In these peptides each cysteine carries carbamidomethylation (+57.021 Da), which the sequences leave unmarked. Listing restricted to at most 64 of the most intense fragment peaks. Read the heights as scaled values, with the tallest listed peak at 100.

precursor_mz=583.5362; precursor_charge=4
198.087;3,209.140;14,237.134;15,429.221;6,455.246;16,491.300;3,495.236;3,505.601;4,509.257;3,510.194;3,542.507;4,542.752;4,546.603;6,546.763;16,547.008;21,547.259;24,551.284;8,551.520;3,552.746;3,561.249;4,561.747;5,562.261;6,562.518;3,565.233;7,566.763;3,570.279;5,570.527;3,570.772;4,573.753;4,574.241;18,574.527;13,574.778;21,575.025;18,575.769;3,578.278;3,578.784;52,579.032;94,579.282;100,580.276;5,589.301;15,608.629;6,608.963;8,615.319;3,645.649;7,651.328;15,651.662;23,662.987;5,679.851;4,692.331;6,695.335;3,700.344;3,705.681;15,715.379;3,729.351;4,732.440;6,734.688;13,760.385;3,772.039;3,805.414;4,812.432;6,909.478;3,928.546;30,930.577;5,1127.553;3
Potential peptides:
1. QSYWNHRELMRGEEGRPGK at M+1 (0.90)
Monoisotopic mass: 2329.1134 Da | Protein: Chromodomain-helicase-DNA-binding protein 4 (CHD4, Q14839) | Residues: 669-687 | Taxon: Homo sapiens | Order taken from the database: L9-K19
Explained peaks: 198.087 [b2-H2O]; 505.601 [y13+++]; 551.284 [y14+++]; 565.233 [b4]; 578.784 [parent-H2O++++]; 579.032 [parent-NH3++++]; 579.282 [parent-NH3++++ M+1]; 589.301 [y15+++]; 615.319 [y11++]; 651.328 [y16+++]; 651.662 [y16+++ M+1]; 679.851 [y12++]; 705.681 [y17+++]; 734.688 [y18+++]

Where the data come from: Species of origin: Homo sapiens. Conditions of this sample: strain: U2OS; treatment: untreated; time: 0 h; extract: His10-SUMO-2 conjugate purification (denaturing). Digestion: trypsin. The spectra were recorded with HCD fragmentation.